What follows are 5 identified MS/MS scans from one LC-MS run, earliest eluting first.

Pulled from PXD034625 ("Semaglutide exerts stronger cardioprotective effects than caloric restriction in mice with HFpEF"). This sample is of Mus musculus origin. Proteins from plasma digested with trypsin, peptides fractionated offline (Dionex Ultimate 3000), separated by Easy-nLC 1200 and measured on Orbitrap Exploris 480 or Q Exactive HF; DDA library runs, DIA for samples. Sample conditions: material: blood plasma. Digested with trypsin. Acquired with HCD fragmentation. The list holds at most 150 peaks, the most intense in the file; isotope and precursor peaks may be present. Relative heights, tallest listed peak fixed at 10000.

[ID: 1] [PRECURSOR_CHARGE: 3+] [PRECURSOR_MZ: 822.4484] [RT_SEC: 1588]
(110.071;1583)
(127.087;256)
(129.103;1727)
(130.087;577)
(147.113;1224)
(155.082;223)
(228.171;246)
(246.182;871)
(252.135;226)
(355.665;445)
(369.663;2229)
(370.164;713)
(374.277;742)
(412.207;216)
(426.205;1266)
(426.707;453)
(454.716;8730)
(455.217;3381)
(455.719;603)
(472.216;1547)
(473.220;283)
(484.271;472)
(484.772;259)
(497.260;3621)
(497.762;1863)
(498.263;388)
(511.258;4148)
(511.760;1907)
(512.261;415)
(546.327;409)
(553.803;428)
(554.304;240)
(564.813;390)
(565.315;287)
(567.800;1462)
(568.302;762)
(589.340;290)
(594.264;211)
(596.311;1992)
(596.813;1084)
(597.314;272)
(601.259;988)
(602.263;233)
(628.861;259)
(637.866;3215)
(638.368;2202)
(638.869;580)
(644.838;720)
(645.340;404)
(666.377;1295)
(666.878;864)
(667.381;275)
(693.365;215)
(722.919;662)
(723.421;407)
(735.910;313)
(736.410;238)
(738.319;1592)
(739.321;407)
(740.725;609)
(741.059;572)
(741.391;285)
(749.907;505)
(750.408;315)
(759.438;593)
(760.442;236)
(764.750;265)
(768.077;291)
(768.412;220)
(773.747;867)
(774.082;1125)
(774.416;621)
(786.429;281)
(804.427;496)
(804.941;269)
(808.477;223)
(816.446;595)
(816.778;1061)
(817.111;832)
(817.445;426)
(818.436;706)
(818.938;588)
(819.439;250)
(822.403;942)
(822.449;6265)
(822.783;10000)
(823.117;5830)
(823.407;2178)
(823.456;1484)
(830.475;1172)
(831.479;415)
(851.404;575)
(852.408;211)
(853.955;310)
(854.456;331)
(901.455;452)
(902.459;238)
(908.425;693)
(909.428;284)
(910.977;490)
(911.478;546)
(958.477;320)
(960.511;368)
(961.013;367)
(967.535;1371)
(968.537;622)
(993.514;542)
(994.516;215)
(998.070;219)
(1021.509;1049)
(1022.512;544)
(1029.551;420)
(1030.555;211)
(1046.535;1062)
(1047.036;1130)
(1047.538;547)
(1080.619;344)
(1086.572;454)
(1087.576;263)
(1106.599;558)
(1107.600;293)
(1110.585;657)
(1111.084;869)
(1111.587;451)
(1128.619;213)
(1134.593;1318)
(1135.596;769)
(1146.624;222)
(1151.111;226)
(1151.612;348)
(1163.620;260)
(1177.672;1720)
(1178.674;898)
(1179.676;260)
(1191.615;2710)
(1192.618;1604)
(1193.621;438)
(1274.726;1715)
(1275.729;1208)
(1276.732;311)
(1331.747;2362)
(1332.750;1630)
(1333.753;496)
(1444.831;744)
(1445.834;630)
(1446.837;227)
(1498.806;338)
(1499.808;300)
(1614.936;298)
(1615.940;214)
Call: RAEDEHLGILGPPIHANVGDKVK
Match probability: 0.99
Annotated peaks: y1 +K = 147.113 | y2 +V = 246.182 | y3 +K = 374.277 | y5 +GD = 546.327 | y7 +NV = 759.438 | y8 +A = 830.475 | y9 +H = 967.535 | y9^2 = 484.271 | y10 +I = 1080.619 | y11 +P = 1177.672 | y11^2 = 589.340 | y12 +P = 1274.726 | y12^2 = 637.866 | y13 +G = 1331.747 | y13^2 = 666.377 | y14 +L = 1444.831 | y14^2 = 722.919 | y16 +GI = 1614.936 | b4 = 472.216 | b5 +E = 601.259 | b6 +H = 738.319 | b6^2 = 369.663 | b7 +L = 851.404 | b7^2 = 426.205 | b8 +G = 908.425 | b8^2 = 454.716 | b9 +I = 1021.509 | b9^2 = 511.258 | b10 +L = 1134.593 | b10^2 = 567.800 | b11 +G = 1191.615 | b11^2 = 596.311 | b12^2 +P = 644.838 | b13^2 +P = 693.365 | b14 +I = 1498.806 | b14^2 = 749.907 | b15^2 +H = 818.436 | b16^2 +A = 853.955 | b17^2 +N = 910.977 | b18^2 +V = 960.511 | b20^2 +GD = 1046.535 | b21^2 +K = 1110.585 | y1-18 = 129.103 | y1-17 = 130.087 | y2-18 = 228.171 | y12-18^2 = 628.861 | b22-18^2 = 1151.111 | b22-17^2 = 1151.612 | a7 = 823.407 | a9 = 993.514 | a10 = 1106.599 | a11 = 1163.620 | precursor-18^3 = 816.446 | precursor-17^3 = 816.778 | precursor^3 = 822.449 | int GP-28 = 127.087 | int GP = 155.082 | int GPP = 252.135 | imm H = 110.071 | b6^2 isotope = 370.164 | b7^2 isotope = 426.707 | b8^2 isotope = 455.217 | b8^2 2nd isotope = 455.719 | b4 isotope = 473.220 | y9^2 isotope = 484.772 | b9^2 isotope = 511.760 | b9^2 2nd isotope = 512.261 | b10^2 isotope = 568.302 | b11^2 isotope = 596.813 | b11^2 2nd isotope = 597.314 | b5 isotope = 602.263 | y12^2 isotope = 638.368 | y12^2 2nd isotope = 638.869 | b12^2 isotope = 645.340 | y13^2 isotope = 666.878 | y13^2 2nd isotope = 667.381 | y14^2 isotope = 723.421 | b6 isotope = 739.321 | b14^2 isotope = 750.408 | y7 isotope = 760.442 | precursor-17^3 isotope = 817.111 | precursor-17^3 2nd isotope = 817.445 | b15^2 isotope = 818.938 | b15^2 2nd isotope = 819.439 | precursor^3 isotope = 822.783 | precursor^3 2nd isotope = 823.117 | precursor^3 3rd isotope = 823.456 | y8 isotope = 831.479 | b7 isotope = 852.408 | b16^2 isotope = 854.456 | b8 isotope = 909.428 | b17^2 isotope = 911.478 | b18^2 isotope = 961.013 | y9 isotope = 968.537 | a9 isotope = 994.516 | b9 isotope = 1022.512 | b20^2 isotope = 1047.036 | b20^2 2nd isotope = 1047.538 | a10 isotope = 1107.600 | b21^2 isotope = 1111.084 | b21^2 2nd isotope = 1111.587 | b10 isotope = 1135.596 | y11 isotope = 1178.674 | y11 2nd isotope = 1179.676 | b11 isotope = 1192.618 | b11 2nd isotope = 1193.621 | y12 isotope = 1275.729 | y12 2nd isotope = 1276.732 | y13 isotope = 1332.750 | y13 2nd isotope = 1333.753 | y14 isotope = 1445.834 | y14 2nd isotope = 1446.837 | b14 isotope = 1499.808 | y16 isotope = 1615.940

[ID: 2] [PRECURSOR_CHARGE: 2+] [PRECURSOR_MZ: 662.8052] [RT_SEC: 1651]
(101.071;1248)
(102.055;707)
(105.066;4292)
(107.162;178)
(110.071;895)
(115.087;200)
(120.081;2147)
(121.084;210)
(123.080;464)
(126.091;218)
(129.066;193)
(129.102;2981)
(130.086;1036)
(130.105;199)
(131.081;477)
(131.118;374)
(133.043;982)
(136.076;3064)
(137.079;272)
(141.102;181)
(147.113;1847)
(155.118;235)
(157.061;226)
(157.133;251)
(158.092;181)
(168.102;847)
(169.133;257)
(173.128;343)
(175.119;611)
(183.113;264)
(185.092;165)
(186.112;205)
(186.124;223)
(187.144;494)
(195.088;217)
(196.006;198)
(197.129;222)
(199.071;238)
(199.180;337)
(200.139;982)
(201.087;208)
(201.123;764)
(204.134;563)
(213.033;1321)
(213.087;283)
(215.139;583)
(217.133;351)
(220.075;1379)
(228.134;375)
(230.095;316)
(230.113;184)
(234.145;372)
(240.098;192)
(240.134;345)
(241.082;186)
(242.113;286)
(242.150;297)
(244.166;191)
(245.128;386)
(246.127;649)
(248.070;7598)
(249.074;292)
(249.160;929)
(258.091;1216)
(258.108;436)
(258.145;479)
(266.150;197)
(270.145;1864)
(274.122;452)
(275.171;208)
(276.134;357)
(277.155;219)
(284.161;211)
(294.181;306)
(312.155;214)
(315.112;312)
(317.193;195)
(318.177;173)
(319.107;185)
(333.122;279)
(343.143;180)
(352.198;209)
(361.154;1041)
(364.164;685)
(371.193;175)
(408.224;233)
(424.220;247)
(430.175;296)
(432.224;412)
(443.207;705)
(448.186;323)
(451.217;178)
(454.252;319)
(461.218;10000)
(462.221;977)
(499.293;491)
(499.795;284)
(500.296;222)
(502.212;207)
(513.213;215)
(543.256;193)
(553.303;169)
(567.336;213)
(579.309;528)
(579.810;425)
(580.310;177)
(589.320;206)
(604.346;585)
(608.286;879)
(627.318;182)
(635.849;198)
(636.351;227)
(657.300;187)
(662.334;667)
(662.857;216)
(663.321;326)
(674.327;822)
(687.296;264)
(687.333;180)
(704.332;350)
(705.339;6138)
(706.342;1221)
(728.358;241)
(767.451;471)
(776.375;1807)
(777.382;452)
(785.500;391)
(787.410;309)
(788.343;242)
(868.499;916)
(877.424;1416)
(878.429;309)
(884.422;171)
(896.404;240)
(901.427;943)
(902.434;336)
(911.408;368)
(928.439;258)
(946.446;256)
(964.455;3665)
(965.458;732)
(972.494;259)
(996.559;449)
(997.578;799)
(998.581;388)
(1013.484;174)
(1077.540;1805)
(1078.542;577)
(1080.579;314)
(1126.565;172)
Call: SC(+57.02)ISTAPFPC(+57.02)GK
Match probability: 0.99
Annotated peaks: y1 +K = 147.113 | y2 +G = 204.134 | y3 +C(+57.02) = 364.164 | y4 +P = 461.218 | y5 +F = 608.286 | y6 +P = 705.339 | y7 +A = 776.375 | y8 +T = 877.424 | y9 +S = 964.455 | y10 +I = 1077.540 | b2 +SC(+57.02) = 248.070 | b3 +I = 361.154 | b4 +S = 448.186 | y1-18 = 129.102 | y1-17 = 130.086 | y2-18 = 186.124 | y4-18 = 443.207 | y9-18 = 946.446 | b3-18 = 343.143 | b4-18 = 430.175 | a2 = 220.075 | int IS-28 = 173.128 | int IS-18 = 183.113 | int IS = 201.123 | int PF-28 = 217.133 | int PC(+57.02)-28 = 230.095 | int PF = 245.128 | int C(+57.02)I-28 = 246.127 | int PC(+57.02) = 258.091 | int TAP = 270.145 | int C(+57.02)I = 274.122 | int PC(+57.02)G = 315.112 | int PFPC(+57.02) = 502.212 | imm F = 120.081 | imm C(cam) = 133.043 | imm F isotope = 121.084 | y1-18 isotope = 130.105 | b2 isotope = 249.074 | y4 isotope = 462.221 | y6 isotope = 706.342 | y7 isotope = 777.382 | y8 isotope = 878.429 | y9 isotope = 965.458 | y10 isotope = 1078.542

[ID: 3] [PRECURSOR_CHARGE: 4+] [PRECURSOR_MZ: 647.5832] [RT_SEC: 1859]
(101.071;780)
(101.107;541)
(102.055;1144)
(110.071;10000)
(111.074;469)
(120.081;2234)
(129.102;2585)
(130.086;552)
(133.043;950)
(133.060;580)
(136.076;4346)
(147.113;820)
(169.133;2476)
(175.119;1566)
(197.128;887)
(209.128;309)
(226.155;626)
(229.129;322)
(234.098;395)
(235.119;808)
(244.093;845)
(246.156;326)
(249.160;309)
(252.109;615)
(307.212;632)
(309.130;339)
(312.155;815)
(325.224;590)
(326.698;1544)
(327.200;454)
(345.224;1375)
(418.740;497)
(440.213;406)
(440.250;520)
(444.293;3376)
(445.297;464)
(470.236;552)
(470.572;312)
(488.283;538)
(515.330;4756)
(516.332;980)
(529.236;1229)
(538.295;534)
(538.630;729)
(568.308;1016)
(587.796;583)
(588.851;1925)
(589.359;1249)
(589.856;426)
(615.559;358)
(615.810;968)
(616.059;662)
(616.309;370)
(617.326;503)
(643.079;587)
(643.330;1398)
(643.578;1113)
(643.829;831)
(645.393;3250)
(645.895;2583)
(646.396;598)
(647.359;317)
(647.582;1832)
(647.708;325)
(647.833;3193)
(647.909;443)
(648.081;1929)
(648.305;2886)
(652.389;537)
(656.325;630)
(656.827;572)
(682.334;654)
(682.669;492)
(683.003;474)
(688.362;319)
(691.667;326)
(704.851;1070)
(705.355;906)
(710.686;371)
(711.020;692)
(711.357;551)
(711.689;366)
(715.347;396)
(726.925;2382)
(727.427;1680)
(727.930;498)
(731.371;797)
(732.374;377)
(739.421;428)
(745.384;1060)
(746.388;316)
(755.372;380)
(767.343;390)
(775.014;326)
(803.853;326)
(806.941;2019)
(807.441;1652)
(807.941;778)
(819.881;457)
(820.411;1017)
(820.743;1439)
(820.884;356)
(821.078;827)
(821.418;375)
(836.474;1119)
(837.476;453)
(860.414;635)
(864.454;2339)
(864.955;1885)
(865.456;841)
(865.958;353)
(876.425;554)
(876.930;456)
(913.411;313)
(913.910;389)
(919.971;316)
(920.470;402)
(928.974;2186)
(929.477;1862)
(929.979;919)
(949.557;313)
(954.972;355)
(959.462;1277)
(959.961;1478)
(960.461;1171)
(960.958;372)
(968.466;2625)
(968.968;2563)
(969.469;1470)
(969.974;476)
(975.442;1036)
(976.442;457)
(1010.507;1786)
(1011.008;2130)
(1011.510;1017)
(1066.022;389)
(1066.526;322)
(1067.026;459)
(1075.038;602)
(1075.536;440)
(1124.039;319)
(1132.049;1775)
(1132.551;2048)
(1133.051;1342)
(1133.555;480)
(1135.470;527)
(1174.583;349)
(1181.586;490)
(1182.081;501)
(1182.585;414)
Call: KPVDQYEDC(+57.02)YLARIPSHAVVAR
Match probability: 0.99
Annotated peaks: y1 +R = 175.119 | y2 +A = 246.156 | y3 +V = 345.224 | y4 +V = 444.293 | y5 +A = 515.330 | y6 +H = 652.389 | y6^2 = 326.698 | y7 +S = 739.421 | y8 +P = 836.474 | y8^2 = 418.740 | y9 +I = 949.557 | y11^2 +AR = 588.851 | y12^2 +L = 645.393 | y13^2 +Y = 726.925 | y14^2 +C(+57.02) = 806.941 | y14^3 = 538.295 | y15^2 +D = 864.454 | y16^2 +E = 928.974 | y17^2 +Y = 1010.507 | y19^2 +DQ = 1132.049 | y20^2 +V = 1181.586 | y21^3 +P = 820.411 | y21^4 = 615.559 | b2 +KP = 226.155 | b3 +V = 325.224 | b4 +D = 440.250 | b5 +Q = 568.308 | b6 +Y = 731.371 | b7 +E = 860.414 | b8 +D = 975.442 | b9 +C(+57.02) = 1135.470 | b13^2 = 819.881 | b14^2 +I = 876.425 | b16^2 +PS = 968.466 | b17^3 +H = 691.667 | b18^3 +A = 715.347 | y2-17 = 229.129 | y16-18^2 = 919.971 | y16-17^2 = 920.470 | y18-17^2 = 1066.022 | b2-17 = 209.128 | b3-18 = 307.212 | b16-18^2 = 959.462 | a1 = 101.107 | precursor-18^4 = 643.079 | precursor-17^4 = 643.330 | precursor^4 = 647.582 | int PV-28 = 169.133 | int PV = 197.128 | int DQ = 244.093 | int PVD = 312.155 | int PVDQ = 440.213 | imm Q = 101.071 | imm E = 102.055 | imm H = 110.071 | imm C(cam) = 133.043 | imm Y = 136.076 | imm H isotope = 111.074 | y6^2 isotope = 327.200 | y4 isotope = 445.297 | y5 isotope = 516.332 | y14^3 isotope = 538.630 | y21^4 isotope = 615.810 | y21^4 2nd isotope = 616.059 | y21^4 3rd isotope = 616.309 | precursor-17^4 isotope = 643.578 | precursor-17^4 2nd isotope = 643.829 | y12^2 isotope = 645.895 | y12^2 2nd isotope = 646.396 | precursor^4 isotope = 647.833 | precursor^4 2nd isotope = 648.081 | y13^2 isotope = 727.427 | y13^2 2nd isotope = 727.930 | b6 isotope = 732.374 | y14^2 isotope = 807.441 | y14^2 2nd isotope = 807.941 | y21^3 isotope = 820.743 | y21^3 2nd isotope = 821.078 | y21^3 3rd isotope = 821.418 | y8 isotope = 837.476 | y15^2 isotope = 864.955 | y15^2 2nd isotope = 865.456 | y15^2 3rd isotope = 865.958 | b14^2 isotope = 876.930 | y16^2 isotope = 929.477 | y16^2 2nd isotope = 929.979 | b16-18^2 isotope = 959.961 | b16-18^2 2nd isotope = 960.461 | b16-18^2 3rd isotope = 960.958 | b16^2 isotope = 968.968 | b16^2 2nd isotope = 969.469 | b16^2 3rd isotope = 969.974 | b8 isotope = 976.442 | y17^2 isotope = 1011.008 | y17^2 2nd isotope = 1011.510 | y18-17^2 isotope = 1066.526 | y18-17^2 2nd isotope = 1067.026 | y19^2 isotope = 1132.551 | y19^2 2nd isotope = 1133.051 | y19^2 3rd isotope = 1133.555 | y20^2 isotope = 1182.081 | y20^2 2nd isotope = 1182.585

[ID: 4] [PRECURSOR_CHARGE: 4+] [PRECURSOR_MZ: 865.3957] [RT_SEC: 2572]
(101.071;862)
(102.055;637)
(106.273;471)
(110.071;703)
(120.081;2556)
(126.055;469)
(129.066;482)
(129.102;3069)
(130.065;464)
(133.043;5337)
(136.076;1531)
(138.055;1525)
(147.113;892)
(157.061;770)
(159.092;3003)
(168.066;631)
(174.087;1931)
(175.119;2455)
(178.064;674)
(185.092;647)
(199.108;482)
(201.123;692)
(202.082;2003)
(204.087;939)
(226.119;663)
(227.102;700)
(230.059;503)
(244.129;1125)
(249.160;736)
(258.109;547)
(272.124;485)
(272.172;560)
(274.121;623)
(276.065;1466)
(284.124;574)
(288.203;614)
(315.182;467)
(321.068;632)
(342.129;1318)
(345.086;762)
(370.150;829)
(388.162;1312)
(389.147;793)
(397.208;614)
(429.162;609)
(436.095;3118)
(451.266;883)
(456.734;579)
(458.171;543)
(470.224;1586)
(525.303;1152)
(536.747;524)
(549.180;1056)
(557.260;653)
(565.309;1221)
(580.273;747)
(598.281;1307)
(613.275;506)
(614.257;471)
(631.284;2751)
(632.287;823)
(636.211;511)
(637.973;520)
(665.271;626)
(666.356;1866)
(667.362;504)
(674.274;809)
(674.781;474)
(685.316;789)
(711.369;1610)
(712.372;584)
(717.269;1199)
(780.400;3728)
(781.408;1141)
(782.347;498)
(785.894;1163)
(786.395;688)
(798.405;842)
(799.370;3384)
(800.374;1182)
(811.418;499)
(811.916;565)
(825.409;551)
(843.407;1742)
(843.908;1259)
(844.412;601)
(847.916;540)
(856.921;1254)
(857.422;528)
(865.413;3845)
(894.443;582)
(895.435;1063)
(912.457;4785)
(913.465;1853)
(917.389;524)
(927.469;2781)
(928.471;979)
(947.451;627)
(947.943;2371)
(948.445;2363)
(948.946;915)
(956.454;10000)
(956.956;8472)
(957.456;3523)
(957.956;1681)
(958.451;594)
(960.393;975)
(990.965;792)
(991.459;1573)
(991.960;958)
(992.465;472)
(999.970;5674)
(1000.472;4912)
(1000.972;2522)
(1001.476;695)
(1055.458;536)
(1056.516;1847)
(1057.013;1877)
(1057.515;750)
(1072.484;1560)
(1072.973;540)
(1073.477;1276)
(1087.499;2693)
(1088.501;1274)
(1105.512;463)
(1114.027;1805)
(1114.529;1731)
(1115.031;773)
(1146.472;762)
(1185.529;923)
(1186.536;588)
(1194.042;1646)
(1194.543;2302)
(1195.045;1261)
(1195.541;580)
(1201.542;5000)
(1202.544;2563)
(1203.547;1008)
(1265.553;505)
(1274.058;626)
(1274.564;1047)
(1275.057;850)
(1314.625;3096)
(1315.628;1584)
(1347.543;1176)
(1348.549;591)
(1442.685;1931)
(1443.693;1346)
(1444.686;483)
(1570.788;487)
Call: NSWKDPALC(+57.02)C(+57.02)DLSPEDKQINC(+57.02)FNTNYLR
Match probability: 0.99
Annotated peaks: y1 +R = 175.119 | y2 +L = 288.203 | y3 +Y = 451.266 | y4 +N = 565.309 | y5 +T = 666.356 | y6 +N = 780.400 | y7 +F = 927.469 | y8 +C(+57.02) = 1087.499 | y9 +N = 1201.542 | y10 +I = 1314.625 | y11 +Q = 1442.685 | y12 +K = 1570.788 | y12^2 = 785.894 | y13^2 +D = 843.407 | y15^2 +PE = 956.454 | y15^3 = 637.973 | y16^2 +S = 999.970 | y17^2 +L = 1056.516 | y18^2 +D = 1114.027 | y19^2 +C(+57.02) = 1194.042 | y20^2 +C(+57.02) = 1274.058 | b2 +NS = 202.082 | b3 +W = 388.162 | b5 +KD = 631.284 | b7 +PA = 799.370 | b8 +L = 912.457 | b8^2 = 456.734 | b9 +C(+57.02) = 1072.484 | b9^2 = 536.747 | b11 +C(+57.02)D = 1347.543 | b11^2 = 674.274 | y15-18^2 = 947.451 | y15-17^2 = 947.943 | y16-18^2 = 990.965 | y16-17^2 = 991.459 | y18-17^2 = 1105.512 | y19-17^2 = 1185.529 | y20-17^2 = 1265.553 | b3-18 = 370.150 | b5-18 = 613.275 | b5-17 = 614.257 | b7-17 = 782.347 | b8-18 = 894.443 | b8-17 = 895.435 | b9-17 = 1055.458 | b11-18^2 = 665.271 | a2 = 174.087 | int SP = 185.092 | int PE-28 = 199.108 | int LS = 201.123 | int PE = 227.102 | int KD = 244.129 | int LC(+57.02) = 274.121 | int C(+57.02)D = 276.065 | int DPA = 284.124 | int WK = 315.182 | int C(+57.02)C(+57.02) = 321.068 | int PED = 342.129 | int C(+57.02)DL = 389.147 | int DPAL = 397.208 | int SPED = 429.162 | int C(+57.02)C(+57.02)D = 436.095 | int PEDK = 470.224 | int LC(+57.02)C(+57.02)D = 549.180 | int PEDKQ = 598.281 | int PEDKQI = 711.369 | int PALC(+57.02)C(+57.02)D = 717.269 | imm Q = 101.071 | imm E = 102.055 | imm F = 120.081 | imm C(cam) = 133.043 | imm Y = 136.076 | imm W = 159.092 | b5 isotope = 632.287 | y5 isotope = 667.362 | b11^2 isotope = 674.781 | int PEDKQI isotope = 712.372 | y6 isotope = 781.408 | y12^2 isotope = 786.395 | b7 isotope = 800.374 | y13^2 isotope = 843.908 | y13^2 2nd isotope = 844.412 | b8 isotope = 913.465 | y7 isotope = 928.471 | y15-17^2 isotope = 948.445 | y15-17^2 2nd isotope = 948.946 | y15^2 isotope = 956.956 | y15^2 2nd isotope = 957.456 | y15^2 3rd isotope = 957.956 | y16-17^2 isotope = 991.960 | y16-17^2 2nd isotope = 992.465 | y16^2 isotope = 1000.472 | y16^2 2nd isotope = 1000.972 | y16^2 3rd isotope = 1001.476 | y17^2 isotope = 1057.013 | y17^2 2nd isotope = 1057.515 | y8 isotope = 1088.501 | y18^2 isotope = 1114.529 | y18^2 2nd isotope = 1115.031 | y19^2 isotope = 1194.543 | y19^2 2nd isotope = 1195.045 | y19^2 3rd isotope = 1195.541 | y9 isotope = 1202.544 | y9 2nd isotope = 1203.547 | y20^2 isotope = 1274.564 | y20^2 2nd isotope = 1275.057 | y10 isotope = 1315.628 | b11 isotope = 1348.549 | y11 isotope = 1443.693 | y11 2nd isotope = 1444.686

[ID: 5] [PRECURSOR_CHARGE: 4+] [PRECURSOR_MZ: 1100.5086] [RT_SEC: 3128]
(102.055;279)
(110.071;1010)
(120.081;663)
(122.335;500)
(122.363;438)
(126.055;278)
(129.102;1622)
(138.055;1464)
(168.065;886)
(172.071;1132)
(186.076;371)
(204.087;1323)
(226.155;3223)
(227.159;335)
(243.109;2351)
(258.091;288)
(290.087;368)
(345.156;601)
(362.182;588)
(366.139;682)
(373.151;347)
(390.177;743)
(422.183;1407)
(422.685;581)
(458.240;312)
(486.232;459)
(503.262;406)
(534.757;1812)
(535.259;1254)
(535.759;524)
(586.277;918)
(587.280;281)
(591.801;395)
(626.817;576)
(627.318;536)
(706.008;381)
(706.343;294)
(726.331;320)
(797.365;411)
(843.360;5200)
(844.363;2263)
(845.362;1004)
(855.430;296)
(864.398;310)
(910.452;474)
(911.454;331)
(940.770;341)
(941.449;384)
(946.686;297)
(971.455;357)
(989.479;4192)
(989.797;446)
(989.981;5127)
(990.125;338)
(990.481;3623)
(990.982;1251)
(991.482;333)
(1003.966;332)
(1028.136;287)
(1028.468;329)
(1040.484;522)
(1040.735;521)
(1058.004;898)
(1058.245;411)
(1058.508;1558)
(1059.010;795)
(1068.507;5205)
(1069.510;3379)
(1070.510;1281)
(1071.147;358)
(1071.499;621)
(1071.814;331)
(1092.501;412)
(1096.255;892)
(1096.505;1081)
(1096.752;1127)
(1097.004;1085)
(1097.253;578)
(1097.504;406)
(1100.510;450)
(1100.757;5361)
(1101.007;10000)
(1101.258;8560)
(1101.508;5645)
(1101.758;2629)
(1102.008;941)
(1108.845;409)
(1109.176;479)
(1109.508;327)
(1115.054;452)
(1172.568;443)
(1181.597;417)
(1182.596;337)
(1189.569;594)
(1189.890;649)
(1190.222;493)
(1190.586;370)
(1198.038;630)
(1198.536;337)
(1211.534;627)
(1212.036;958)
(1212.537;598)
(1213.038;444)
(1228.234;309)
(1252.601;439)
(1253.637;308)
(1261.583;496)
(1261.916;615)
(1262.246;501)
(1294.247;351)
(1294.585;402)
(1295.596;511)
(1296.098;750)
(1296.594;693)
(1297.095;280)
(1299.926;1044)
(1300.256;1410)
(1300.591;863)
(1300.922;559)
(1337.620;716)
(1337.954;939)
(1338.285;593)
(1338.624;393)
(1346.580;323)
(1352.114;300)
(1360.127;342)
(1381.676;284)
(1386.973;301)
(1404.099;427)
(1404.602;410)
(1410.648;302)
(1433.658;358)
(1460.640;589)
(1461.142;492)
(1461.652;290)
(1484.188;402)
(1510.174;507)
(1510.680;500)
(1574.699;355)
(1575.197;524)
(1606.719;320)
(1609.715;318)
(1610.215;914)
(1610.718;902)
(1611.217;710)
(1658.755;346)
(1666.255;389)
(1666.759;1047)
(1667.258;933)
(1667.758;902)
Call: GNAFLDTDNKIEDFTQSC(+57.02)DLHPGDDLVEALPKPC(+57.02)PGC(+57.02)PR
Match probability: 0.90
Annotated peaks: y5 = 586.277 | y7 +PC(+57.02) = 843.360 | y7^2 = 422.183 | y8 +K = 971.455 | y8^2 = 486.232 | y9 +P = 1068.507 | y9^2 = 534.757 | y10 +L = 1181.597 | y11^2 +A = 626.817 | y12 +E = 1381.676 | y18^2 = 989.479 | y19^2 +H = 1058.004 | y23^2 = 1295.596 | b2 +GN = 172.071 | b3 +A = 243.109 | b4 +F = 390.177 | b5 +L = 503.262 | b13 = 1433.658 | b21^2 = 1211.534 | b29^2 = 1609.715 | b30^2 +L = 1666.255 | b4-17 = 373.151 | b11-17 = 1172.568 | a4 = 362.182 | precursor-17^4 = 1096.255 | precursor^4 = 1100.510 | int PK = 226.155 | int PC(+57.02) = 258.091 | imm E = 102.055 | imm H = 110.071 | imm F = 120.081 | int PK isotope = 227.159 | y7^2 isotope = 422.685 | y9^2 isotope = 535.259 | y9^2 2nd isotope = 535.759 | y5 isotope = 587.280 | y11^2 isotope = 627.318 | y7 isotope = 844.363 | y7 2nd isotope = 845.362 | y18^2 isotope = 989.981 | y18^2 2nd isotope = 990.481 | y18^2 3rd isotope = 990.982 | y19^2 isotope = 1058.508 | y19^2 2nd isotope = 1059.010 | y9 isotope = 1069.510 | y9 2nd isotope = 1070.510 | precursor-17^4 isotope = 1096.505 | precursor-17^4 2nd isotope = 1096.752 | precursor-17^4 3rd isotope = 1097.004 | y10 isotope = 1182.596 | b21^2 isotope = 1212.036 | b21^2 2nd isotope = 1212.537 | b21^2 3rd isotope = 1213.038 | y23^2 isotope = 1296.098 | y23^2 2nd isotope = 1296.594 | y23^2 3rd isotope = 1297.095 | b29^2 isotope = 1610.215 | b29^2 2nd isotope = 1610.718 | b29^2 3rd isotope = 1611.217 | b30^2 isotope = 1666.759 | b30^2 2nd isotope = 1667.258 | b30^2 3rd isotope = 1667.758